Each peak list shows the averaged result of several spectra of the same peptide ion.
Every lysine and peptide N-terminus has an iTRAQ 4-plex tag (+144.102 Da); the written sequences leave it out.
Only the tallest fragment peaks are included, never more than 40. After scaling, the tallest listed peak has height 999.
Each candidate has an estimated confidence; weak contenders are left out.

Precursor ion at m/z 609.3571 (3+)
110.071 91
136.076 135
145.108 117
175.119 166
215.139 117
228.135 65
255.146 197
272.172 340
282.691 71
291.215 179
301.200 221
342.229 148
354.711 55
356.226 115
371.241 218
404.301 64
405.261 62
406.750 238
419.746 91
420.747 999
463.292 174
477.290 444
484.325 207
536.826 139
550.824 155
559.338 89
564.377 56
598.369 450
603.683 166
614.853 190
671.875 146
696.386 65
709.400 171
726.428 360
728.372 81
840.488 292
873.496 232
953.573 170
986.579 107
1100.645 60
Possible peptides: {"FKFELFQNIVPR": "secure, 99%"}
Formula: C83[13C]6H136N20[15N]2O19
Monoisotopic mass: 1825.0494 Da
Matched intensity: 74%
Assigned peaks: y1 +R 175.119; y2 +P 272.172; y3 +V 371.241; y4 +I 484.325; y5 +N 598.369; y6 +Q 726.428; y7 +F 873.496; y8 +L 986.579; b2 +FK 564.377; b2²⁺ 282.691; b3²⁺ +F 356.226; b4 +E 840.488; b4²⁺ 420.747; b5 +L 953.573; b5²⁺ 477.290; b6 +F 1100.645; b6²⁺ 550.824; b7²⁺ +Q 614.853; b8²⁺ +N 671.875; y2-NH3 255.146; y6-NH3 709.400; precursor-NH3³⁺ 603.683; int NI 228.135; whole tag 145.108

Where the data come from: Origin (species): Plasmodium falciparum. MS2 fragmentation method: HCD.